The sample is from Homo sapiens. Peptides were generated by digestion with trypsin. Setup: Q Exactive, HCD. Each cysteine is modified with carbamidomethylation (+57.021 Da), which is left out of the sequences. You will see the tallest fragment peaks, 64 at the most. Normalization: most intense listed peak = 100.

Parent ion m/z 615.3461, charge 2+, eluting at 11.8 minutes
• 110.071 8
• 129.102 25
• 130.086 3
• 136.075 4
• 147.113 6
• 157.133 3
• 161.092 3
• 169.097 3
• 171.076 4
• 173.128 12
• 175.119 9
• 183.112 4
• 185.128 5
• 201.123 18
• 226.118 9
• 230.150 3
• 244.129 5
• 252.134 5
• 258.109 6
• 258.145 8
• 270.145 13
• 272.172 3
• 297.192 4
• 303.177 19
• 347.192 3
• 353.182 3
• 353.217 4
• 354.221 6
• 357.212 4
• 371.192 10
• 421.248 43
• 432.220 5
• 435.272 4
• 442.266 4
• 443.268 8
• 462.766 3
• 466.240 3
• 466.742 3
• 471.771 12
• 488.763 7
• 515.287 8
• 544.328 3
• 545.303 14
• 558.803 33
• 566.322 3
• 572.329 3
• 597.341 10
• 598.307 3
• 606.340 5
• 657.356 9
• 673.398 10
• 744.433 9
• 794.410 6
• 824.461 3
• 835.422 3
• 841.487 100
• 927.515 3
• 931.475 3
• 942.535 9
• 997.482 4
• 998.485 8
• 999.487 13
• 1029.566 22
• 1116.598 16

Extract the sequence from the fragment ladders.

The precursor appears at m/z 615.3461 with charge 2+; its neutral mass is 1228.678 Da.

y ions: C-terminus first, starting mass water plus a proton (19.018):
y1 175.119: +156.101 = R
y2 303.177: +128.058 = Q
y3 432.220: +129.043 = E
y4 545.303: +113.083 = L/I
y5 673.398: +128.095 = K
y6 744.433: +71.035 = A
y7 841.487: +97.054 = P
y8 942.535: +101.048 = T
y9 1029.566: +87.031 = S
y10 1116.598: +87.032 = S
How far from the last y ion to MH+? 113.09 = L/I

From a start of one proton (1.007), the b ions read from the N-terminal end:
b2 201.123: +200.116 = possibly L/I + S, or T + V
b ion 927.515: +726.392 = a stretch that the mass alone does not identify
MH+ minus water minus the last b ion: 284.16 = possibly Q + R

The peptide assignment is ISSTPAKLEQR, for which the calculated mass is 1228.678 Da. Telling L from I takes more than these masses.

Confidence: near certain, 99%
Ion assignments: {"int. PA": 169.097, "a2": 173.128, "y1": 175.119, "b2-H2O": 183.112, "b2": 201.123, "int. EQ": 258.109, "b3-H2O": 270.145, "int. PAK": 297.192, "y2": 303.177, "b4-H2O": 371.192, "y7^2": 421.248, "y3": 432.220, "int. AKLE": 442.266, "y8-H2O^2": 462.766, "y8^2": 471.771, "y9^2": 515.287, "y4": 545.303, "y10^2": 558.803, "prec-H2O^2": 606.340, "y5": 673.398, "y6": 744.433, "y7-NH3": 824.461, "y7": 841.487, "b9": 927.515, "y8": 942.535, "y9": 1029.566, "y10": 1116.598}